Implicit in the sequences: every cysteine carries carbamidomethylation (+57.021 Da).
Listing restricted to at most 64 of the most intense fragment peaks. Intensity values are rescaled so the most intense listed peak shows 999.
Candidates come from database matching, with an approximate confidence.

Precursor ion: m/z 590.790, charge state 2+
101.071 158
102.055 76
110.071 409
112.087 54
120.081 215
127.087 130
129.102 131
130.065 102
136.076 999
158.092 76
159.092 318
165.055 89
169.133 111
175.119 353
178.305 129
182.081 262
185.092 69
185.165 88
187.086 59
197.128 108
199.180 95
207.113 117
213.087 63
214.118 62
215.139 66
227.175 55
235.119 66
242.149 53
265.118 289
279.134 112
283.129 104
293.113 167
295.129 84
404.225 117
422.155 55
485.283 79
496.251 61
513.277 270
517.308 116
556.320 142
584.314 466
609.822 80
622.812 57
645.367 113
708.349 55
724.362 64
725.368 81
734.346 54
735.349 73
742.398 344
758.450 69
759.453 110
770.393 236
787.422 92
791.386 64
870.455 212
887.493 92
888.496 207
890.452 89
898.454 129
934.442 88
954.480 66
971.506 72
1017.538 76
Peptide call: RLNEAWQTY
Certainty: 99%
Next best: nothing close
Calculated mass: 1179.5673 Da
Source protein: Laminin subunit gamma-1 (O3P69_006102, A0AAW0U5X4)
Neutral mass: 1179.565 Da
Order not fixed by the main ion series: R1-E4
Peak assignments: 182.081 -> y1, 283.129 -> y2, 513.277 -> b4, 584.314 -> b5, 770.393 -> b6, 898.454 -> b7, 265.118 -> y2-18, 496.251 -> b4-17, 485.283 -> a4, 556.320 -> a5, 742.398 -> a6, 870.455 -> a7, 101.071 -> imm(Q), 102.055 -> imm(E), 112.087 -> imm(R-17), 136.076 -> imm(Y), 159.092 -> imm(W)

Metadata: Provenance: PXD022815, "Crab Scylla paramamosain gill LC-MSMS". Biological source: Scylla paramamosain. Digest: trypsin. Fragmentation by HCD; spectra measured on Orbitrap Fusion Lumos.